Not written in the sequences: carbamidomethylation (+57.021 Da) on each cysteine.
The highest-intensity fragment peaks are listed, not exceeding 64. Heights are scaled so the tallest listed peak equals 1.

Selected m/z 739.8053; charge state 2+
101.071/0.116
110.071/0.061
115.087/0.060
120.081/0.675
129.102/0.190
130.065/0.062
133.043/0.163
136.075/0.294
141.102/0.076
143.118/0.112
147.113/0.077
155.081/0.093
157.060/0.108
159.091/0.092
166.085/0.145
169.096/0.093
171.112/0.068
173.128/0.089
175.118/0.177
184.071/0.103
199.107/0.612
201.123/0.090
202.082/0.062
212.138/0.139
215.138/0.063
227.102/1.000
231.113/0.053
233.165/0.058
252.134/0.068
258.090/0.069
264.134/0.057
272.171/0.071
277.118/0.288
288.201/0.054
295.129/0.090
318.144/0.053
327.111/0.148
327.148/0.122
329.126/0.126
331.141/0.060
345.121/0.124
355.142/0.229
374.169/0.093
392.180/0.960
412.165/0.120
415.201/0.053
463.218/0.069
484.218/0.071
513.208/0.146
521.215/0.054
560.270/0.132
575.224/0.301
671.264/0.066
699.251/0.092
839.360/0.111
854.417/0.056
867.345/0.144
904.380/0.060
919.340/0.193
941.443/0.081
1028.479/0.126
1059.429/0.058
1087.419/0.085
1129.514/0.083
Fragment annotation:
166.085 y1 +F
295.129 y2 +E
392.180 y3 +P
463.218 y4 +A
560.270 y5 +P
904.380 y8 +PSC
318.144 b3 +YGP
415.201 b4 +P
575.224 b5 +C
919.340 b8 +PSC
1087.419 b10 +PA
277.118 y2-H2O
374.169 y3-H2O
1059.429 a10
252.134 internal GPP
327.111 internal CPS-H2O
329.126 internal CPA
345.121 internal CPS
355.142 internal PPC
412.165 internal GPPC
513.208 internal PSCPA
120.081 immonium F
133.043 immonium C(cam)
136.075 immonium Y
Peptide call: YGPPCPSCPAPEF, probability 99%
Mods: only the fixed ones | Calculated monoisotopic mass: 1477.6006 Da | Error: -3.1 ppm | Intensity explained: 48% | Protein: Immunoglobulin heavy constant gamma 4 (IGHG4, P01861) | Location: 102-114 | Organism: Homo sapiens | Neutral mass: 1477.596 Da

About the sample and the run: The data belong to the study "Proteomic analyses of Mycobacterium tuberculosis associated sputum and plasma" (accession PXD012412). Species in the dataset: Mycobacterium tuberculosis and Homo sapiens. Sample conditions: extract: FASP tryptic digest. Digestion of the proteins employed trypsin. Spectra from Q Exactive, fragmentation method HCD.